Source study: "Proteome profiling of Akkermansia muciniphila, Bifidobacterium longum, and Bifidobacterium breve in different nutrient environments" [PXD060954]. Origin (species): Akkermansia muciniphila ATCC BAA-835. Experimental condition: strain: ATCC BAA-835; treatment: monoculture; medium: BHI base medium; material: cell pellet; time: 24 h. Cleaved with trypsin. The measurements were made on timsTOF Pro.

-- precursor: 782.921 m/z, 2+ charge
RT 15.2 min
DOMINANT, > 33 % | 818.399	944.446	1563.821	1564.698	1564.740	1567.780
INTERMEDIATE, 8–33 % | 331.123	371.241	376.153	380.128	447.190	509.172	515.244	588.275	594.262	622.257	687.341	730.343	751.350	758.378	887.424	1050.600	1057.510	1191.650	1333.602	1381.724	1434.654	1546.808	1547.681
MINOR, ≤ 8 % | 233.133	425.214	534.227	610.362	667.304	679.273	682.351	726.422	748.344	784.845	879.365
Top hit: LASQDPNLQNIPVR, probability 0.60
Peak labels:
  371.24 y3
  515.24 b5
  682.35 y12-NH3++
  726.42 y6
  1050.60 y9
Probably mixed in: MTM[+15.9949]ELGEAVYYSR, 2+, precursor 783.35. Ions: b3 380.13, y3 425.21, b4 509.17, y4 588.28, b5 622.26, y5 687.34, y6 758.38, b8 879.37, y7 887.42, y8 944.45, y11 1333.60, y12 1434.65